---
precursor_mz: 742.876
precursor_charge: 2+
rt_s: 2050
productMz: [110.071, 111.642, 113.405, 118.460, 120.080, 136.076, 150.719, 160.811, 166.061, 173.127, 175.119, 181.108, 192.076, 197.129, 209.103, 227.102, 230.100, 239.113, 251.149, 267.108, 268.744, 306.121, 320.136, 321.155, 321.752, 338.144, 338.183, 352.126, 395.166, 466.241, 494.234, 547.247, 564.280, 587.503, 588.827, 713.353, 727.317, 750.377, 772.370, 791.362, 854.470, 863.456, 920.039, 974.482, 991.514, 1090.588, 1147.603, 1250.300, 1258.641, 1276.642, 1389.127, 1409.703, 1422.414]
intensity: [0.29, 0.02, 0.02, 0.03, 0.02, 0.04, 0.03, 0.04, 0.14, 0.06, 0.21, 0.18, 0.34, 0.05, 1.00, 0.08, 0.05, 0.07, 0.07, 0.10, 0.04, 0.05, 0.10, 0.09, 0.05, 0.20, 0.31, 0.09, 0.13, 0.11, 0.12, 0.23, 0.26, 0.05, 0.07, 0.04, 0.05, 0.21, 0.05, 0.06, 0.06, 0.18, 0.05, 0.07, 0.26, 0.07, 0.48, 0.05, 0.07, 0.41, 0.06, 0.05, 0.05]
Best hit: AHEGVQLSVPEYR
Reliability: 99%
Could also be: -
Modified residues: none; Elemental formula: C65H101N19O21; Calculated monoisotopic mass: 1483.7419 Da; Bonds covered: 9 of 12; Neutral mass: 1483.737 Da
Assignments: H immonium = 110.071 | Y immonium = 136.076 | y1 = 175.119 | a2 = 181.108 | internal VP = 197.129 | b2 = 209.103 | internal PE = 227.102 | internal HE-CO = 239.113 | internal HE = 267.108 | b3-H2O = 320.136 | y2-NH3 = 321.155 | b3 = 338.144 | y2 = 338.183 | b4 = 395.166 | a5 = 466.241 | b5 = 494.234 | y4-NH3 = 547.247 | y4 = 564.280 | y6 = 750.377 | y7 = 863.456 | y8-NH3 = 974.482 | y8 = 991.514 | y9 = 1090.588 | y10 = 1147.603 | y11-H2O = 1258.641 | y11 = 1276.642

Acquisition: Experimental condition: run type: standard. Fragmentation type: HCD. Source: synthetic peptides.